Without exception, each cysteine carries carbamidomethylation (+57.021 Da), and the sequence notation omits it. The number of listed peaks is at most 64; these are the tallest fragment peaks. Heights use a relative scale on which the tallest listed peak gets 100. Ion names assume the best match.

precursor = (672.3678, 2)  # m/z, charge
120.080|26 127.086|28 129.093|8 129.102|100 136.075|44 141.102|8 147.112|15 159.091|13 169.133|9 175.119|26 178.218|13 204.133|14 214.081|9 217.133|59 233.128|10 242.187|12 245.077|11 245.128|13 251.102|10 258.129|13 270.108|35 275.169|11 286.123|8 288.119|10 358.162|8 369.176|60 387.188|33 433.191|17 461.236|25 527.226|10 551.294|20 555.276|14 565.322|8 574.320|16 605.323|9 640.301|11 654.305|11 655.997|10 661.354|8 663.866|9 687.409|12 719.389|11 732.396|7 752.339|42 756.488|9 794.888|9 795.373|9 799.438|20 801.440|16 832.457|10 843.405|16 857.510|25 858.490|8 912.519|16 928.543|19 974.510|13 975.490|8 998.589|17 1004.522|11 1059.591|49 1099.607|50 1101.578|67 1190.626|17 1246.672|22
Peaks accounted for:
  147.112 y1 +K
  204.133 y2 +G
  275.169 y3 +A
  461.236 y5 +GE
  574.320 y6 +L
  687.409 y7 +L
  857.510 y9 +GL
  928.543 y10 +A
  1099.607 y12 +GN
  1246.672 y13 +F
  245.128 b2 +PF
  129.102 y1-H2O
  387.188 y4-NH3
  527.226 b6-NH3
  640.301 b7-NH3
  217.133 a2
  663.866 parent-NH3^2+
  120.080 F immonium
Possible peptides: {"PFGNAGLLLGEAGK": 0.99}
Mods: none
Formula: C61H98N16O18
Calculated monoisotopic mass: 1342.7245 Da
Backbone bonds with an ion: 10 of 13
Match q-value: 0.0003
Source protein: Very long-chain specific acyl-CoA dehydrogenase, mitochondrial (ACADVL, P49748)
Position in protein: 494-507
Observed mass: 1342.721 Da
Stretches of unproven order: G3-N4, G6-L7, G10-E11

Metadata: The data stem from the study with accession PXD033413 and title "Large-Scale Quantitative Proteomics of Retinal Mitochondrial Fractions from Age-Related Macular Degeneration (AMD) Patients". The sample was obtained from Homo sapiens. Conditions of this sample: material: retinal pigment epithelium, organelle-enriched fraction; clinical group: early AMD (Minnesota Grading System stage 2). Enzyme: trypsin. What were the spectra measured on? Orbitrap Fusion Lumos.